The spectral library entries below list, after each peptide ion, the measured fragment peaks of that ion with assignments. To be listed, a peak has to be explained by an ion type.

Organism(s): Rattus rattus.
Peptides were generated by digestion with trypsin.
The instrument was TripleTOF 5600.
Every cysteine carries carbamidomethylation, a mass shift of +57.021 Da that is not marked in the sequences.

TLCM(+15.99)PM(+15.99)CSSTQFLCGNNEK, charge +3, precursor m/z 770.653
120.081 = 71 [Imm-F]; 133.043 = 71 [Imm-C(cam)]; 187.143 = 105 [a2];
215.139 = 73 [b2]; 230.112 = 46 [internal-TQ]; 245.096 = 73 [internal-M(+15.99)P];
258.146 = 44 [y2-18]; 308.074 = 73 [internal-CM(+15.99)]; 375.172 = 118 [b3];
390.202 = 64 [y3]; 405.127 = 46 [internal-CM(+15.99)P]; 446.149 = 37 [internal-CGNN];
487.211 = 61 [y4-17]; 491.229 = 62 [y8^2+]; 504.242 = 50 [y4];
522.197 = 115 [b4]; 546.250 = 64 [y9-18^2+]; 555.265 = 46 [y9^2+];
561.266 = 474 [y5]; 605.778 = 36 [y10^2+]; 703.296 = 53 [y6-18];
721.299 = 999 [y6]; 764.983 = 112 [parent-17^3+]; 766.295 = 46 [b6];
834.378 = 91 [y7]; 894.870 = 73 [y15^2+]; 926.336 = 39 [b7];
964.409 = 41 [y8-17]; 981.436 = 173 [y8]; 1013.358 = 94 [b8];
1082.378 = 41 [b9-18]; 1092.470 = 41 [y9-17]; 1100.368 = 37 [b9];
1109.513 = 126 [y9]; 1183.413 = 85 [b10-18]; 1210.572 = 103 [y10];
1329.498 = 89 [b11]; 1476.576 = 80 [b12]; 1589.659 = 179 [b13]
Certainty: very strong